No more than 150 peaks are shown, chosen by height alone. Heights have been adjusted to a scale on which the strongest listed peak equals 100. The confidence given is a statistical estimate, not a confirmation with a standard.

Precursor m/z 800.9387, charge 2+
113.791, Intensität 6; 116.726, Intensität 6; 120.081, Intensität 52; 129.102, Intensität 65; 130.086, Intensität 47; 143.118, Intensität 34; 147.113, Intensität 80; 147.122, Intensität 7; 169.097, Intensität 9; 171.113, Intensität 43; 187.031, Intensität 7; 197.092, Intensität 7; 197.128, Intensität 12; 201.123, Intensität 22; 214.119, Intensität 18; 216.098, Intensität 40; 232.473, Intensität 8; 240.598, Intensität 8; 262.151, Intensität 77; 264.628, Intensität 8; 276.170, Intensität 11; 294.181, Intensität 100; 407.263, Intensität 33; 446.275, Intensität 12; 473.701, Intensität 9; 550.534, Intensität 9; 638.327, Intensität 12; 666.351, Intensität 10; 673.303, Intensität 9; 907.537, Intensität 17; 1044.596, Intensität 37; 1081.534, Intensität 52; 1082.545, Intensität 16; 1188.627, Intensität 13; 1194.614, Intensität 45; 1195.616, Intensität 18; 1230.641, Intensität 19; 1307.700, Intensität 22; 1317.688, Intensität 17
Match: VALSGEHTTNALLFK (0.99)
Monoisotopic mass: 1599.8621 Da
Mass error: +0.5 ppm
Matched intensity: 76%
Backbone bonds with an ion: 9 of 14
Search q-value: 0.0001
Peak annotations:
mz,ion
120.081,Imm-F
129.102,y1-H2O+
130.086,y1-NH3+
143.118,a2+
147.113,y1+
171.113,b2+
201.123,internal-LS
216.098,internal-TN
276.170,y2-H2O+
294.181,y2+
407.263,y3+
907.537,y8+
1044.596,y9+
1081.534,b11+
1082.545,b11+ isotope
1194.614,b12+
1195.616,b12+ isotope
1230.641,y11+
1307.700,b13+
1317.688,y12+

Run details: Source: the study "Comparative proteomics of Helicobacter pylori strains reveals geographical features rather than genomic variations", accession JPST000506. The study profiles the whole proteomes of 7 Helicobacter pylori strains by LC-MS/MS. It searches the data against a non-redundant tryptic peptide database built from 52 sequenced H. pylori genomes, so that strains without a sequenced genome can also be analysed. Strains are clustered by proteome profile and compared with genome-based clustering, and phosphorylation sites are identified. Recorded for this sample: organism: Helicobacter pylori. Proteolytic enzyme: trypsin.